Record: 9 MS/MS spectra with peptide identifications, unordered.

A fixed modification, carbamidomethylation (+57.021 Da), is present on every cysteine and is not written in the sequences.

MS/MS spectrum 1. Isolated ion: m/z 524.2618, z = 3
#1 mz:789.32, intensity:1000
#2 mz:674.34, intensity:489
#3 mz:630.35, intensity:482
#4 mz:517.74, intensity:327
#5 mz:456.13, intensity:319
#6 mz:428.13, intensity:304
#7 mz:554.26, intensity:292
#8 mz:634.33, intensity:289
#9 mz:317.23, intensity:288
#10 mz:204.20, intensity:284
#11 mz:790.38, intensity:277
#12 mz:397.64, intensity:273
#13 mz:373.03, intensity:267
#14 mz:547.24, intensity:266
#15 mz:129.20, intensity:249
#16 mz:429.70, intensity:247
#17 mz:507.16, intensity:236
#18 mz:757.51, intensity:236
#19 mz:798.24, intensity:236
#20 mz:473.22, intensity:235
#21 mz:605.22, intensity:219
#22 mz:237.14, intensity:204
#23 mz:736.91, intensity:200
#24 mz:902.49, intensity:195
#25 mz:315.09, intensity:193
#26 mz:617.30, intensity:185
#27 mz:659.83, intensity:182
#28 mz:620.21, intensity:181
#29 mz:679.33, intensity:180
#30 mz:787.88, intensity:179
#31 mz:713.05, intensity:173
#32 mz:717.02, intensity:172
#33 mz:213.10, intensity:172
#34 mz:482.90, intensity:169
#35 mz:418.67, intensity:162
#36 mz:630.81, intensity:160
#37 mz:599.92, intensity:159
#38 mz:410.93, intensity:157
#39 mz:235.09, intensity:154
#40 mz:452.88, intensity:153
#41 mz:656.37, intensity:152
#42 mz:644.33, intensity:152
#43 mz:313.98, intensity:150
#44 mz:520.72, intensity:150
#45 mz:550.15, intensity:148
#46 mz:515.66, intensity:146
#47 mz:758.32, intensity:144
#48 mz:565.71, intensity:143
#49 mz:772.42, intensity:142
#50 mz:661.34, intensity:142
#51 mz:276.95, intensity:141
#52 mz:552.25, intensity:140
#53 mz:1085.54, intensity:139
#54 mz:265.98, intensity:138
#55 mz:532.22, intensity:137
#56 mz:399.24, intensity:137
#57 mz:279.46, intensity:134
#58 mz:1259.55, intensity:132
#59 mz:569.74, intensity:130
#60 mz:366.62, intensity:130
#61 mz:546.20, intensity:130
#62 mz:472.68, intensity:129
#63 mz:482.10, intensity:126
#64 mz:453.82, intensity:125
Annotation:
y8	789.32
y7	674.34
y12^2	630.35
y3	317.23
y2	204.20
y8 iso1	790.38
y9	902.49
y6	617.30
b14^2	713.05
y7-H2O	656.37
a4	399.24
y12	1259.55
y5	546.20
Proposed peptide: VPDDKNIDGANDLGK (confidence 99%)

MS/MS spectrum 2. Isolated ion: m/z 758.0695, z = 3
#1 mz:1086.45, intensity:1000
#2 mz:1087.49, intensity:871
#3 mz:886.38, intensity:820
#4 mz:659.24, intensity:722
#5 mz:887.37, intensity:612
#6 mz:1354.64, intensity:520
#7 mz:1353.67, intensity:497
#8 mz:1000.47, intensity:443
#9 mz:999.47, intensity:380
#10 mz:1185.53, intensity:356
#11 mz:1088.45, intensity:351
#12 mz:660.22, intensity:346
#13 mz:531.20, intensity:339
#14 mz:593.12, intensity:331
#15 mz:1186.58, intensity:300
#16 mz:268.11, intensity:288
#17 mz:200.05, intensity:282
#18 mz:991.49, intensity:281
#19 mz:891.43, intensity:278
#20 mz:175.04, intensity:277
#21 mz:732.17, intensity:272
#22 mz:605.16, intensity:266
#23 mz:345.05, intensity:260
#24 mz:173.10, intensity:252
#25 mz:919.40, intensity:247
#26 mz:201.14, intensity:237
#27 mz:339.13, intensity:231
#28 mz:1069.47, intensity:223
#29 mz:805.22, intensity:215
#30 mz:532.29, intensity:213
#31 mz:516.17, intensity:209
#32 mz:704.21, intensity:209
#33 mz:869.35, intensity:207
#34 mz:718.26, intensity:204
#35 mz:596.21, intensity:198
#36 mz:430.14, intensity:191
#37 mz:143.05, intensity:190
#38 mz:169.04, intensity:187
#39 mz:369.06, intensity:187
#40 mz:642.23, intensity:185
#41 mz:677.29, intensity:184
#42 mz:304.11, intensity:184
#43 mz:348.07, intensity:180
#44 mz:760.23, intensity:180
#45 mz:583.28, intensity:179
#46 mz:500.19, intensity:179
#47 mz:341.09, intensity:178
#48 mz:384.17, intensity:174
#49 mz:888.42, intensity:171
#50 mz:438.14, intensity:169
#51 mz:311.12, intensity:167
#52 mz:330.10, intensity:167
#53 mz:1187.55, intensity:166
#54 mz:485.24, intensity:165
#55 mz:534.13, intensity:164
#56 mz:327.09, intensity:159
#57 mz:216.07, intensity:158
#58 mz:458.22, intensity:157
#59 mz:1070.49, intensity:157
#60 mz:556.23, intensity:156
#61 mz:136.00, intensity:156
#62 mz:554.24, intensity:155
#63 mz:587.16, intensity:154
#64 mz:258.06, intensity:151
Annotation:
y9	1086.45
y7	886.38
y5	659.24
y12 iso1	1354.64
y12	1353.67
y8	999.47
y10	1185.53
y5 iso1	660.22
y4	531.20
y10^2	593.12
y10 iso1	1186.58
a9	891.43
y1	175.04
b6	605.16
b4	345.05
b4^2	173.10
b9	919.40
y9-NH3 or b11-H2O	1069.47
b7	704.21
y7-NH3	869.35
a5	430.14
b2	143.05
y5-NH3	642.23
y12^2	677.29
y2	304.11
y5^2	330.10
b4-H2O	327.09
b5	458.22
b6-H2O	587.16
b3	258.06
Proposed peptide: AADSLFVSQPAVSLQVQNLER (confidence 99%)

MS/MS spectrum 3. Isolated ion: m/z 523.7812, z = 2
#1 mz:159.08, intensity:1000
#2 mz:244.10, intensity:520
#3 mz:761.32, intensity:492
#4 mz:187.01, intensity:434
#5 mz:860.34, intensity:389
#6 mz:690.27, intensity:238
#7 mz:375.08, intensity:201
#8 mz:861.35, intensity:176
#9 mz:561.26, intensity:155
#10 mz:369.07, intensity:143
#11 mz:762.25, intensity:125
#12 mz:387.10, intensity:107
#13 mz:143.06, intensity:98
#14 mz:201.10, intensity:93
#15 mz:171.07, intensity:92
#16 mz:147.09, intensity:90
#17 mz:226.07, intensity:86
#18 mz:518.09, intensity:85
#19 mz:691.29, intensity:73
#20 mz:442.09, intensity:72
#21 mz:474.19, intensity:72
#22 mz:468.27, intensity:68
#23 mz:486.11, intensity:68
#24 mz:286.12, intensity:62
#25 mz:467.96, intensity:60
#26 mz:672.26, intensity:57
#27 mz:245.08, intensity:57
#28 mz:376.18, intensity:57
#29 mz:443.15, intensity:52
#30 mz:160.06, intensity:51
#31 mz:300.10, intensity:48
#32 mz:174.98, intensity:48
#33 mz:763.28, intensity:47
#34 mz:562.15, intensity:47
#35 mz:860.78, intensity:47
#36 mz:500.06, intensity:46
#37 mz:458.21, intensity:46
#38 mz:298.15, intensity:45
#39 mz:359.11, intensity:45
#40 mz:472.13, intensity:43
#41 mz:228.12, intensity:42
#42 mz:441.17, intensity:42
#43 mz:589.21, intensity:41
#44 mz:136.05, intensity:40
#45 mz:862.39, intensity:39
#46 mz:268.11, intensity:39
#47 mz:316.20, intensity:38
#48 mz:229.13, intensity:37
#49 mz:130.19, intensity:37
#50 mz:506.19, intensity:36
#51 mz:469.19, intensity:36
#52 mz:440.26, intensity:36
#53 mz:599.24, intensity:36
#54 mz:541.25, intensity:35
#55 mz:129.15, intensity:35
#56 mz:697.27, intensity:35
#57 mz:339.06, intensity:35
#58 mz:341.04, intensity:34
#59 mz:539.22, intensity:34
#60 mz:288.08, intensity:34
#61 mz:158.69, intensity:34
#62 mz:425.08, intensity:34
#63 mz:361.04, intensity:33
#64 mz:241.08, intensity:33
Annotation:
a2	159.08
y2	244.10
y7	761.32
b2	187.01
y8	860.34
y6	690.27
y3	375.08
y5	561.26
y7 iso1	762.25
y1	147.09
y2-H2O	226.07
y6 iso1	691.29
y4	474.19
b5-H2O	468.27
b5	486.11
b3	286.12
y3 iso1	376.18
y5 iso1	562.15
a5	458.21
b3-H2O	268.11
b4-H2O	339.06
Proposed peptide: SVVAESVMPK (confidence 99%)

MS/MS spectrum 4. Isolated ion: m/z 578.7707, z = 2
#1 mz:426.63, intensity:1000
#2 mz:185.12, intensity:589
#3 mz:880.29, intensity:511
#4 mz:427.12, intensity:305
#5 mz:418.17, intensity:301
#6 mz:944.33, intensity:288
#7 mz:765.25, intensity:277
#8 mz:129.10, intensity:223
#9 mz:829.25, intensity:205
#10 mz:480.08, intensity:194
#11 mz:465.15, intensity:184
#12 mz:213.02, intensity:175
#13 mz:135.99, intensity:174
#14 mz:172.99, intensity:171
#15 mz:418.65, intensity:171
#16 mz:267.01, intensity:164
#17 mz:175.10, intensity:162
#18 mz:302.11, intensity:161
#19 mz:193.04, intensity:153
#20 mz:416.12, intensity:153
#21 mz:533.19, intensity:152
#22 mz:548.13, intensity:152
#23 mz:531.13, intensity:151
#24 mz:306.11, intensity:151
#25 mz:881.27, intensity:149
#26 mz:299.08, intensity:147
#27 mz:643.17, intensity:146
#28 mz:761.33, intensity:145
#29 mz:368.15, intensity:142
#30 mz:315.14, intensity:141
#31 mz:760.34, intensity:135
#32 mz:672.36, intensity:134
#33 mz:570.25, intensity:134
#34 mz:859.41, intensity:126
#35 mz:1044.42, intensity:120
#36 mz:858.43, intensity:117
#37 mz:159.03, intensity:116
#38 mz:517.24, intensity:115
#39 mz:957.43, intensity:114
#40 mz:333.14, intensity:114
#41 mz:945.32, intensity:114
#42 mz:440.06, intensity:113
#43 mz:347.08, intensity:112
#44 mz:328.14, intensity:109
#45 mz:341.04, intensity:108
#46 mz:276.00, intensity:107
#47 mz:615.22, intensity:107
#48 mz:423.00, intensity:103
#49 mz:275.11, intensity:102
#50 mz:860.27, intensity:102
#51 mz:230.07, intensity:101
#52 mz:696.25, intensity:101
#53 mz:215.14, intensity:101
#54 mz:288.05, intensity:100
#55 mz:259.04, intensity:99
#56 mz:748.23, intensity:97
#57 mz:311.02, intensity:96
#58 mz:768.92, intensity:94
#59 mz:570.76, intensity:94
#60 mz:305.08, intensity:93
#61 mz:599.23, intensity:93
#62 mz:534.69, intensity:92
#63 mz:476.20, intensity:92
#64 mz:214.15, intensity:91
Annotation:
a2	185.12
y7	944.33
y1-H2O	129.10
y6	829.25
y4	480.08
b2	213.02
immonium Y	135.99
y5	643.17
immonium W	159.03
y3	333.14
y7 iso1	945.32
b3	328.14
Proposed peptide: IVDWYM(ox)EGK (confidence 99%)

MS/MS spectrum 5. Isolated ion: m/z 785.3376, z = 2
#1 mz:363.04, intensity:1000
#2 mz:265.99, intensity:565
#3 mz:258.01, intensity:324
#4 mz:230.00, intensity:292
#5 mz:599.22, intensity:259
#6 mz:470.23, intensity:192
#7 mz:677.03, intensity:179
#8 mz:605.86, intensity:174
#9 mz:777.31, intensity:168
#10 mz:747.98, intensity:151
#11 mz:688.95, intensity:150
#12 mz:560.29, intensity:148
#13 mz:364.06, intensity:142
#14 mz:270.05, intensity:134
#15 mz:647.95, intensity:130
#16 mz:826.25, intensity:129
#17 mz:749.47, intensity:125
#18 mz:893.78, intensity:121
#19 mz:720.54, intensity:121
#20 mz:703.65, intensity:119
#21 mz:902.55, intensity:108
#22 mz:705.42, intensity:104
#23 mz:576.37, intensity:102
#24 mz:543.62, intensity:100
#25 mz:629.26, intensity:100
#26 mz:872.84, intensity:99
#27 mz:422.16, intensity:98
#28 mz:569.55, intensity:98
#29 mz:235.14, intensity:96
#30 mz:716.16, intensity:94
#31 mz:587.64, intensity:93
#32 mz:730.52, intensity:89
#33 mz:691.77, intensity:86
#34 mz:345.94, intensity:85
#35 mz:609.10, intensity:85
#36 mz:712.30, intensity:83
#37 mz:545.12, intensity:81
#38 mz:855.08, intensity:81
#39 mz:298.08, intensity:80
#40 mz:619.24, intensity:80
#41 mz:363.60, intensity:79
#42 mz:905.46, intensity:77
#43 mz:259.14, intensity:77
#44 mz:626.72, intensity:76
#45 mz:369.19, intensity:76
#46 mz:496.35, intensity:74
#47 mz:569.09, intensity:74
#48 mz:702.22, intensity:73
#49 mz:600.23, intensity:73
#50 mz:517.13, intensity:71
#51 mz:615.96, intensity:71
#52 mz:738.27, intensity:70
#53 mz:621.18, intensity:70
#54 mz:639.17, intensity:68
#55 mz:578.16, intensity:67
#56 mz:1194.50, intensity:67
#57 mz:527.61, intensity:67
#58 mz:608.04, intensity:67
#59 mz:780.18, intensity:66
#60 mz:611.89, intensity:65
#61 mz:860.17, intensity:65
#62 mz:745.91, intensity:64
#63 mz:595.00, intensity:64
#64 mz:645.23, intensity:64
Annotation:
y3 or b3	363.04
y2	265.99
b6-H2O	560.29
b2	235.14
b7	738.27
b6	578.16
Proposed peptide: SFQAGSCTPTAVPCS (confidence 90%)

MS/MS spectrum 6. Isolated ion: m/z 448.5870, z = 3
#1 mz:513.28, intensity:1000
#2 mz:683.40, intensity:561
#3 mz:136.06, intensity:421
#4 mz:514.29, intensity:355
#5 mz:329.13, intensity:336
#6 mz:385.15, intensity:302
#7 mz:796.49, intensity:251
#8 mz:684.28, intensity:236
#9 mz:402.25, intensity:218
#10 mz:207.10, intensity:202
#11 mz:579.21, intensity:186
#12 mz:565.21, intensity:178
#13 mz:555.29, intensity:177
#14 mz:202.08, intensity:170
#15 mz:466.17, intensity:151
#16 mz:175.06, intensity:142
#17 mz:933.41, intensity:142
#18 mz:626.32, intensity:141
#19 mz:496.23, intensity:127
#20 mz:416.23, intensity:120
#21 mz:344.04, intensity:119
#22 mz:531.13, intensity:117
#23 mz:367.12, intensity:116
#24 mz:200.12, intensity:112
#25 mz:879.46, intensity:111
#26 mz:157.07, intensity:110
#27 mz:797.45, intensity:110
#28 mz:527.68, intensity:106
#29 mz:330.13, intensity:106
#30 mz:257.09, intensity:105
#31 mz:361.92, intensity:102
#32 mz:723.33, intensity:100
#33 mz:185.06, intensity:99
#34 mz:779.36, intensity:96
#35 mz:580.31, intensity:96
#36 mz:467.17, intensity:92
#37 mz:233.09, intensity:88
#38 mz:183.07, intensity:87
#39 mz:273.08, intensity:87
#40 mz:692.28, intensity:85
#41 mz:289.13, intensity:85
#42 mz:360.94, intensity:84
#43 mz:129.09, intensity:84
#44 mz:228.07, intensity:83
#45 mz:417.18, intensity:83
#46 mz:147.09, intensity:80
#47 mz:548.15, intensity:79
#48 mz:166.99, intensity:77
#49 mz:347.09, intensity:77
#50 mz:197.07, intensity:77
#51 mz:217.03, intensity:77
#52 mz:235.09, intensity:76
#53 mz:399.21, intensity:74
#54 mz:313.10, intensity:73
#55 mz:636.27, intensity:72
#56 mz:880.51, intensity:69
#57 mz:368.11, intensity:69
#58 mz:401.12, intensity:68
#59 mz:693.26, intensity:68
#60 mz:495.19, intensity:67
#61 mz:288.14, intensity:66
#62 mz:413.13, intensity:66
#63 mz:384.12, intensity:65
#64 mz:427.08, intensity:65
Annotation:
y4	513.28
y6	683.40
y4 iso1	514.29
y7	796.49
y6 iso1	684.28
b2	202.08
y5	626.32
y4-NH3	496.23
y3	416.23
b5-NH3	531.13
y7 iso1	797.45
y4^2	257.09
b3	273.08
y1-H2O	129.09
y1	147.09
b5	548.15
b4	401.12
y4-H2O	495.19
b4-NH3	384.12
Proposed peptide: SNAQM(ox)IGLPIRK (confidence 99%)

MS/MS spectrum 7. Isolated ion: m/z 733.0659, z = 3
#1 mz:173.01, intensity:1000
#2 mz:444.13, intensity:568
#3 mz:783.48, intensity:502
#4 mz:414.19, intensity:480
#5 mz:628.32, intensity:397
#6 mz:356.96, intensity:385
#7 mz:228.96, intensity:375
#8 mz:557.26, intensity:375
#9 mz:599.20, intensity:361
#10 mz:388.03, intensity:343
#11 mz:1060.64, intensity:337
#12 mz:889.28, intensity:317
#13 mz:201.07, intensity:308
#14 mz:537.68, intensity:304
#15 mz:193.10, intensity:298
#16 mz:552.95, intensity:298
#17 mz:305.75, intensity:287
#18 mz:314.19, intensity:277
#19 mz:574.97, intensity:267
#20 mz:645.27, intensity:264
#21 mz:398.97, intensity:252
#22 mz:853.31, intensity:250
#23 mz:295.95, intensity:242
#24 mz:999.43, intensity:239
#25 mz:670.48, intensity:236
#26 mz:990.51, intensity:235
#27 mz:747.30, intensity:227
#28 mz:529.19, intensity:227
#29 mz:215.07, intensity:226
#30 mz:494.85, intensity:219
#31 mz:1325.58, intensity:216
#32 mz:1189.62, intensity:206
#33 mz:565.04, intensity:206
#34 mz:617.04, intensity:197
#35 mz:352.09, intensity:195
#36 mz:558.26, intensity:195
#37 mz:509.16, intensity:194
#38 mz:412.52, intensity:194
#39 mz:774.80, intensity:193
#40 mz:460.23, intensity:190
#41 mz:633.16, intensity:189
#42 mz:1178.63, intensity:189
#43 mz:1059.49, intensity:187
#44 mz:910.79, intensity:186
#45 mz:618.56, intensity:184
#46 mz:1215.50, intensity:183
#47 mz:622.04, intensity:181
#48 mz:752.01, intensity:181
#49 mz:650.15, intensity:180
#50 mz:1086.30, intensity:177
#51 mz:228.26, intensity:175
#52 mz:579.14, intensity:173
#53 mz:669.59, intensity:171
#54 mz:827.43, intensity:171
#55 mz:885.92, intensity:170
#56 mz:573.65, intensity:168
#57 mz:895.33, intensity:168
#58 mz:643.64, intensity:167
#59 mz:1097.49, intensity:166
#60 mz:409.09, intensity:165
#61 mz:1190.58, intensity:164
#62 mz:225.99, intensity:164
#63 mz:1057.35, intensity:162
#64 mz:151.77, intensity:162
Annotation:
a2	173.01
y4	444.13
y7	783.48
y5	557.26
b2	201.07
b3	314.19
y17^2	999.43
y6	670.48
y11	1325.58
y9	1059.49
y15^2	885.92
Proposed peptide: SLINSDLEHEFELLIGVIR (confidence 99%)

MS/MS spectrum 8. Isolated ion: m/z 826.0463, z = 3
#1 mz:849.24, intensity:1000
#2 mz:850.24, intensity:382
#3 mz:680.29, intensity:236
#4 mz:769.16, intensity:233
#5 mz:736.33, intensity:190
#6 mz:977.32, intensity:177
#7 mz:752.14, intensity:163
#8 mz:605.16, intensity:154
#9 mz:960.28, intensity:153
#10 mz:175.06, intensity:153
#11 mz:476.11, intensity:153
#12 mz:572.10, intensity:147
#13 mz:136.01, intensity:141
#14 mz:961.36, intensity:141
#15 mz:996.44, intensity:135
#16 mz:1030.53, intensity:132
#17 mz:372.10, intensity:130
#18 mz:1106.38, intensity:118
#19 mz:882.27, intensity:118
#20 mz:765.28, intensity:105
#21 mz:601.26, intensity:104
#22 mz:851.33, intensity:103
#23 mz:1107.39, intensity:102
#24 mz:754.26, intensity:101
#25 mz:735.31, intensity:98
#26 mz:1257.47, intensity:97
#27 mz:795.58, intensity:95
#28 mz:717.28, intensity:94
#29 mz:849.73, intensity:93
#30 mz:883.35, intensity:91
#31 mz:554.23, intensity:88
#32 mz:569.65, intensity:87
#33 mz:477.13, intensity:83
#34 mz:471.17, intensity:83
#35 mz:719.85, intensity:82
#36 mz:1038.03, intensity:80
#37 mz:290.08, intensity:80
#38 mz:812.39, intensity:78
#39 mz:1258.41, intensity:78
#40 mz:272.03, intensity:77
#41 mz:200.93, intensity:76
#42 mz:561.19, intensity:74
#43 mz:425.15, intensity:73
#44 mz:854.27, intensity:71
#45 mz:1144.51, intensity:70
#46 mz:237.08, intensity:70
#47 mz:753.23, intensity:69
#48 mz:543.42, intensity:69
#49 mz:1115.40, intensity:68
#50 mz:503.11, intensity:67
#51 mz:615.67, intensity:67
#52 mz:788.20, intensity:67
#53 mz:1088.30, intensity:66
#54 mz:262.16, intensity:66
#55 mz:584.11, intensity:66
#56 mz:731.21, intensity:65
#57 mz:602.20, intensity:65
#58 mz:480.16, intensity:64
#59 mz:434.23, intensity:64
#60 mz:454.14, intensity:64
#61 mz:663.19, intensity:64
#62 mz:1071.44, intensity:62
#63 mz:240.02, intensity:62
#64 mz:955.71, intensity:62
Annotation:
y7	849.24
y8	977.32
y6	752.14
y5	605.16
y8-NH3	960.28
y1	175.06
y4	476.11
b5 or b9^2	572.10
immonium Y	136.01
b3	372.10
y9	1106.38
b7	882.27
y10-H2O^2 or b10^2	601.26
y9 iso1	1107.39
b6	735.31
b11	1257.47
b6-H2O	717.28
b5-H2O or y9^2	554.23
b4	471.17
y2	290.08
b11 iso1	1258.41
y2-H2O	272.03
y7^2	425.15
y6 iso1	753.23
a9	1115.40
y9-H2O	1088.30
Proposed peptide: YAHVTYFFNGGLEQPFEGEDR (confidence 99%)

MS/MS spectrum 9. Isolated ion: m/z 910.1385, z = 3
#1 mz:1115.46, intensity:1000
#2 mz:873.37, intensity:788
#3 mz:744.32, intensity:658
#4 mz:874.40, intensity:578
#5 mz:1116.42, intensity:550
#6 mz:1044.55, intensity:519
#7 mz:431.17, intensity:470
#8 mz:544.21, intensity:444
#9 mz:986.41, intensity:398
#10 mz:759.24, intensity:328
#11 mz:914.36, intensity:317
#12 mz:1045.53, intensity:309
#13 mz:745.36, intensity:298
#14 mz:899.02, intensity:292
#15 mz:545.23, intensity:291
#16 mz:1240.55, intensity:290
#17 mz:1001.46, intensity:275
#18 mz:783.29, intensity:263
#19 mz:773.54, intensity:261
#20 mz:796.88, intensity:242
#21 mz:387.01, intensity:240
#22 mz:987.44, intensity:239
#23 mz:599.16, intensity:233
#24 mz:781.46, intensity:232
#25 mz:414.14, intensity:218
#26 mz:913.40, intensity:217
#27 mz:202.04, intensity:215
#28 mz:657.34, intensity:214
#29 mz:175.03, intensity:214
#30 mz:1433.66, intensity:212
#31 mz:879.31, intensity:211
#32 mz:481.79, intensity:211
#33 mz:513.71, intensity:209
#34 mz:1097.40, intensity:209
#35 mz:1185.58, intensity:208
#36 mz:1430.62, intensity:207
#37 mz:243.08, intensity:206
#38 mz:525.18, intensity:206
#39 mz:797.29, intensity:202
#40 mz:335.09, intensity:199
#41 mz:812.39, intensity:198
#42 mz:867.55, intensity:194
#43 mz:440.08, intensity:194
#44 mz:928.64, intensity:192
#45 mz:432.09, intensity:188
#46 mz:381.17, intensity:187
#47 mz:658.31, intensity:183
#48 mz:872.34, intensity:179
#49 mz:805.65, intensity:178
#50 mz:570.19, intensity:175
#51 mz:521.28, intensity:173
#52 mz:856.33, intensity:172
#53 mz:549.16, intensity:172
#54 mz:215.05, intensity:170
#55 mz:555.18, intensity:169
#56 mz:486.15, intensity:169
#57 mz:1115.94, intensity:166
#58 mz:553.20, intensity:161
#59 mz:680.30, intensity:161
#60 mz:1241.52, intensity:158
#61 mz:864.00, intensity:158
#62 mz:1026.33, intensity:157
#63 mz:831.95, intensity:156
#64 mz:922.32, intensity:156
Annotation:
y9	1115.46
y7	873.37
y6	744.32
y3	431.17
y4	544.21
y8	986.41
y6 iso1	745.36
b7-NH3	783.29
y8 iso1	987.44
b5	599.16
y3-NH3	414.14
b8	913.40
y5	657.34
y1	175.03
b2	243.08
b17^2	928.64
y3 iso1	432.09
b16^2	872.34
a2	215.05
Proposed peptide: IEEQVSNISEGLSNIEIESLIQQR (confidence 90%)

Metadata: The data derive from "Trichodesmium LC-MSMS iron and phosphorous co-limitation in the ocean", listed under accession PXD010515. The origin of the sample is Trichodesmium erythraeum IMS101. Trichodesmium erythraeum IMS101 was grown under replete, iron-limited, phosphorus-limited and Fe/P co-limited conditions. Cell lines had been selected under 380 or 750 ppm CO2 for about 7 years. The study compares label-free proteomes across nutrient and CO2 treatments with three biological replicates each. Sample conditions: strain: IMS101. Proteins were subjected to digestion with trypsin. The spectra were recorded on Orbitrap Fusion. Low-resolution MS/MS; allow 0.5 m/z on fragment masses.